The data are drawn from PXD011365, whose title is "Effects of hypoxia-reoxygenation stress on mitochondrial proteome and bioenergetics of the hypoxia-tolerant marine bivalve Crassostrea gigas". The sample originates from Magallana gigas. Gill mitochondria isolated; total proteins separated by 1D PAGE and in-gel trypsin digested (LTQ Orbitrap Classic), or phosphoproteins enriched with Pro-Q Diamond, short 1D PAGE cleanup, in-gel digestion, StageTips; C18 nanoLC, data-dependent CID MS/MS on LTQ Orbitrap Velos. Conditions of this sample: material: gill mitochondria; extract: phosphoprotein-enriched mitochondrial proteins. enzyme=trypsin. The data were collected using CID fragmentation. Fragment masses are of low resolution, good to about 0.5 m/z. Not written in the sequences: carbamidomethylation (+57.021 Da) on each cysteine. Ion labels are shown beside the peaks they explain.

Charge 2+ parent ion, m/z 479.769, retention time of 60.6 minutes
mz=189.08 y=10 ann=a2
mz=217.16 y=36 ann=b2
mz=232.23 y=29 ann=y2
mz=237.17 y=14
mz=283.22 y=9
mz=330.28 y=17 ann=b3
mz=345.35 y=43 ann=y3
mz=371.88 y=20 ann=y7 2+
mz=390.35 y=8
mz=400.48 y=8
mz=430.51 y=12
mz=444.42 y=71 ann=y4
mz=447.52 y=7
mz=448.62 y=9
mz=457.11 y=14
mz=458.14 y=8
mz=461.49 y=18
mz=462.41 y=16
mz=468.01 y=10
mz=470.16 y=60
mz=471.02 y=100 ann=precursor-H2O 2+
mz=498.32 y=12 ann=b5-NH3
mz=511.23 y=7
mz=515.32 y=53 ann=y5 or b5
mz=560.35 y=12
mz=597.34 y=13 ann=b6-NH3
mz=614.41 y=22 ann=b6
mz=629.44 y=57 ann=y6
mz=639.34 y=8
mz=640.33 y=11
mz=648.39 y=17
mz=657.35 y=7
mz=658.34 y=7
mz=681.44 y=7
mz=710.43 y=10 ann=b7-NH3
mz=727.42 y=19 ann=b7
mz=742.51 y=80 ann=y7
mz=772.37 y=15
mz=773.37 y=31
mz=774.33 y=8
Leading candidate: SELNAVIGR (high, 99%)
Formula: C40H71N13O14 | Monoisotopic mass: 957.5243 Da | Matched intensity: 65% | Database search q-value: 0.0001 | Measured neutral mass: 957.523 Da